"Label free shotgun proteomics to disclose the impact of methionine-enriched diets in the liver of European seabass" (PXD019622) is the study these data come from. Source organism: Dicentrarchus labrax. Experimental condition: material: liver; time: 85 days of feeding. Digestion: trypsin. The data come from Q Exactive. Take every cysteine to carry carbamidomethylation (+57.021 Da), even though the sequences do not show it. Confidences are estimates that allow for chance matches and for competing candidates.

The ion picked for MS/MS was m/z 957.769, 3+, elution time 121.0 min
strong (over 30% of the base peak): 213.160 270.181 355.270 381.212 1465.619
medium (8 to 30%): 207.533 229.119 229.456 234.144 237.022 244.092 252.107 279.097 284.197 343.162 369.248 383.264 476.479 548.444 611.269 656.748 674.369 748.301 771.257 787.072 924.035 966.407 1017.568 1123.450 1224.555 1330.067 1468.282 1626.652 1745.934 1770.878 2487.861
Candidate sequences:
1. VLGIVENMSGFVCPHCSECSNIFSK, very likely
Chemical formula: C122H191N33O39S4; Monoisotopic mass: 2870.2860 Da; Bond coverage: 6 of 24; Protein match: Cytosolic Fe-S cluster assembly factor nubp2 (NUBP2, E6ZGY1); Location: 229-253; Protein's organism: Dicentrarchus labrax; Precursor neutral mass: 2870.285 Da; Stretches of unproven order: V1-L2, V5-C13, P14-I22, S24-K25
Assigned peaks: 234.14 [y2], 381.21 [y3], 1465.62 [y12], 1330.07 [y23^2], 213.16 [b2], 270.18 [b3], 383.26 [b4], 355.27 [a4], 284.20 [int(LGI)], 343.16 [int(VEN)], 771.26 [int(PHCSEC)]